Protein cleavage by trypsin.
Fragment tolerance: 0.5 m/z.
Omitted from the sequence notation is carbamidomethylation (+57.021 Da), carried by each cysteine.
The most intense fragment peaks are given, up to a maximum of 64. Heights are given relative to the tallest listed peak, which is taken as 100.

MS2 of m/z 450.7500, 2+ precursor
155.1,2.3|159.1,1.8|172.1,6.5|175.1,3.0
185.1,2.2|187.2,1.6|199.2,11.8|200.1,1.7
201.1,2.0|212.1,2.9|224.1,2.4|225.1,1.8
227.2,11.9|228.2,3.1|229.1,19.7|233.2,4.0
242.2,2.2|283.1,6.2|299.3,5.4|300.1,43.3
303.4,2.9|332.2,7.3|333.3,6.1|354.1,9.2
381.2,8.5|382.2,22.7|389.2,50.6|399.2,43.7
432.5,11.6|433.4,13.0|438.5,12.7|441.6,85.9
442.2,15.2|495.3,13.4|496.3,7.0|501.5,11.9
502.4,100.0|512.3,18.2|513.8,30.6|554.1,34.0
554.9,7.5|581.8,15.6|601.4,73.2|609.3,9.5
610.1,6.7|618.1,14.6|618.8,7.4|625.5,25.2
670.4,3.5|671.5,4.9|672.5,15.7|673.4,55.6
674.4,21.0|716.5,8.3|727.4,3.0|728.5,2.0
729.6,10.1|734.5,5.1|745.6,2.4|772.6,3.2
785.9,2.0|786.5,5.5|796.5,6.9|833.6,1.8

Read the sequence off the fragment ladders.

Precursor record: m/z 450.7500 | charge 2+ | neutral mass 899.485 Da.

The y series goes from the C-terminus, and its starting value is water plus a proton (19.018):
y ion 185.1: +166.1 = a gap that this step does not resolve
y ion 332.2: +147.1 = F
y ion 389.2: +57.0 = G
y ion 502.4: +113.2 = L/I
y ion 601.4: +99.0 = V
y ion 672.5: +71.1 = A
y ion 729.6: +57.1 = G
y ion 786.5: +56.9 = G
From the last y ion to the intact peptide (MH+): 114.0 = N

The b series goes from the N-terminus, and its starting value is a proton (1.007):
b2 172.1: +171.1 = a gap that could be G + N
b3 229.1: +57.0 = G
b4 300.1: +71.0 = A
b5 399.2: +99.1 = V
b6 512.3: +113.1 = L/I
b8 716.5: +204.2 = a gap that could be F + G, or G + M(+15.99)
Final b -> MH+ less water: 166.0 = a gap that this step does not resolve

So far the sequence reads NGGAVLGF[gap 166.1], with masses in place of the unread parts. L is written for L/I.

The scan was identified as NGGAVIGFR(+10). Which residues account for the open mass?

R(+10) accounts for the 166.1 gap (calc. 166.109).
Total: 899.485 Da calculated, 899.485 Da from the precursor.

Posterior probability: 99%
Matched peaks: 155.1 b2-NH3, 172.1 b2, 185.1 y1, 201.1 a3, 212.1 b3-NH3, 229.1 b3, 283.1 b4-NH3, 300.1 b4, 332.2 y2, 381.2 b5-H2O, 382.2 b5-NH3, 389.2 y3, 399.2 b5, 441.6 parent-H2O²⁺, 495.3 b6-NH3, 502.4 y4, 512.3 b6, 601.4 y5, 672.5 y6, 716.5 b8, 729.6 y7, 786.5 y8